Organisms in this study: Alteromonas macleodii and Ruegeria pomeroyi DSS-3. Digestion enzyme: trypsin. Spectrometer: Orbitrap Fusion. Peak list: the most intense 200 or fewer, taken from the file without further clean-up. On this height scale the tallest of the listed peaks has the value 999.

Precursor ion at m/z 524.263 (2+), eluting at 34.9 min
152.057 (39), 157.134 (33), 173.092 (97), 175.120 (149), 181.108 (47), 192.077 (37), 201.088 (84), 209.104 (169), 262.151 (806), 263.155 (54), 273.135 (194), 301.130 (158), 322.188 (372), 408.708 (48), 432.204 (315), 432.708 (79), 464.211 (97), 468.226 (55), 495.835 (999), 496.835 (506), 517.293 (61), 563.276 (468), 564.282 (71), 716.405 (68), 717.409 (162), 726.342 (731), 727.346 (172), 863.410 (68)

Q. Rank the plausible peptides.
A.
* IAHYVSDSR	0.99

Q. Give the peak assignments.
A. 175.120 y1, 262.151 y2, 464.211 y4, 563.276 y5, 726.342 y6, 432.204 y7^2, 322.188 b3, 273.135 y5-H2O^2, 157.134 a2, 181.108 internal AH-CO, 209.104 internal AH, 301.130 internal HY, 263.155 y2 isotope, 432.708 y7^2 isotope, 564.282 y5 isotope, 727.346 y6 isotope